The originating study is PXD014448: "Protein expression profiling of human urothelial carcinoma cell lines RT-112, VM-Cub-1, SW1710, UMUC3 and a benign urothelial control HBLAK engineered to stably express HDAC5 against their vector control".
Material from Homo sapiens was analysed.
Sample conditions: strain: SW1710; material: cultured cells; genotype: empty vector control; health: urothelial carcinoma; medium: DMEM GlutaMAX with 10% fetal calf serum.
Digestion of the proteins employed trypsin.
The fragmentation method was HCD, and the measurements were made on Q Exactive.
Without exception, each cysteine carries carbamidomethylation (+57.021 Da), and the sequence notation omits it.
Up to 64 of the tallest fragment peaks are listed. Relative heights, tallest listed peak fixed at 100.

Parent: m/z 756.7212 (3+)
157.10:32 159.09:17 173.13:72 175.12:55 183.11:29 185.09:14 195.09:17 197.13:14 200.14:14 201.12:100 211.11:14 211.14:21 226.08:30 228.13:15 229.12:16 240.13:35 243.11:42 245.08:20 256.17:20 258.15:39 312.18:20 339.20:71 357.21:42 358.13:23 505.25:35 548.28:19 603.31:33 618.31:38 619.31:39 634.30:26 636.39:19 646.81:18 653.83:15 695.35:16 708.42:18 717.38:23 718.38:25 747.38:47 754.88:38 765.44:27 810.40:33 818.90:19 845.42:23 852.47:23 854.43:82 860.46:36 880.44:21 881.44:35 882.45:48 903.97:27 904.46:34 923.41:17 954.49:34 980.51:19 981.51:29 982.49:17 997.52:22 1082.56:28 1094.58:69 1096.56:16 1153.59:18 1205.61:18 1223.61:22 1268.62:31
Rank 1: unidentified
Observed mass: 2267.142 Da